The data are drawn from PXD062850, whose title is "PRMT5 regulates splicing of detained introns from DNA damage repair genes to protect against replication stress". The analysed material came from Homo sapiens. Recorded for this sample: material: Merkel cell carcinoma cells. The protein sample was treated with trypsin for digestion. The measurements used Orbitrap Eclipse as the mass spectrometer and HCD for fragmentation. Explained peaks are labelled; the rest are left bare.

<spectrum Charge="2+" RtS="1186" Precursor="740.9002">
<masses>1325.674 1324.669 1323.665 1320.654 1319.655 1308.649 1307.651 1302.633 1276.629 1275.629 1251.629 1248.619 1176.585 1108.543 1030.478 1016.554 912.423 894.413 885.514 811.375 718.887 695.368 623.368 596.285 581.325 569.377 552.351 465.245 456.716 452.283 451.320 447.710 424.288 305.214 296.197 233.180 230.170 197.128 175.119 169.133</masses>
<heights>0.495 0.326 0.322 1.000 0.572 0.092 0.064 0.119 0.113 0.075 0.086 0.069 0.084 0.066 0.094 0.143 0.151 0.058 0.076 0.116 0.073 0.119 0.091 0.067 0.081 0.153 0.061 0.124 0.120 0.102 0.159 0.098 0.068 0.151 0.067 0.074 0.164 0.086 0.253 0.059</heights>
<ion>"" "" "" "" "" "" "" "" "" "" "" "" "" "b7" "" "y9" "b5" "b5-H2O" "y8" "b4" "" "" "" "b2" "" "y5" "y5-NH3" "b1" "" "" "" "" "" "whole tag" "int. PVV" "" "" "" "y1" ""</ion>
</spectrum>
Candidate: [+304.2071]-C[+57.0215]MTNTPVVVR
Conf.: 99%
Molecular formula: C56[13C]7H110N16[15N]2O18S2 | Precursor error: -0.3 ppm | Explained intensity: 24% | Bond coverage: 6 of 9 | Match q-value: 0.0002 | Source protein: Pyrroline-5-carboxylate reductase 1, mitochondrial (PYCR1, P32322) | Taxon: Homo sapiens | Order not fixed by the main ion series: T3-N4, P6-V7